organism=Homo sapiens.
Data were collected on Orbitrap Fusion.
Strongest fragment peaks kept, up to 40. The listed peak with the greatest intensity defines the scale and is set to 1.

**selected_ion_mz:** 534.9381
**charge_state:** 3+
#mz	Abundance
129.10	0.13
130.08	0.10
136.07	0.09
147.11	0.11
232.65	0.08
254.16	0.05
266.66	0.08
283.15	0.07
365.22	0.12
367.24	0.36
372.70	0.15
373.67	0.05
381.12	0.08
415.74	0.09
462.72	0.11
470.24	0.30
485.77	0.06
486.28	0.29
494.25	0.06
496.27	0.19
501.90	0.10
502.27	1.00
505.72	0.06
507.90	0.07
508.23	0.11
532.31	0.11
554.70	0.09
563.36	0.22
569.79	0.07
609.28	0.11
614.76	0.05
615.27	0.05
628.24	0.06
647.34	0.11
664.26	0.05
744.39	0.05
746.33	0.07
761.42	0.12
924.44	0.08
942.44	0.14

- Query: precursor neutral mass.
  1601.792 Da, i.e. (m/z − 1.00728) × 3.

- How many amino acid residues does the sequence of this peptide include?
  13 residues.

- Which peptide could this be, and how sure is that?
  {"RPLPVES(ph)PDTQRK": "firm, 99%"}

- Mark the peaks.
  129.10 -> y1-H2O+ | 130.08 -> y1-NH3+ | 147.11 -> y1+ | 232.65 -> b4++ | 254.16 -> b2+ | 266.66 -> y4++ | 367.24 -> b3+ | 372.70 -> y6++ | 502.27 -> precursor-H3PO4+++ | 532.31 -> y4+ | 563.36 -> b5+ | 569.79 -> y10-H3PO4++ | 647.34 -> y5+ | 744.39 -> y6+ | 761.42 -> b7-H3PO4+ | 942.44 -> y8-H3PO4+

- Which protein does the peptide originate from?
  Krueppel-like factor 3 (KLF3, P57682), residues 244 to 256.

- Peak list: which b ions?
  b2, b3, b4 and b5.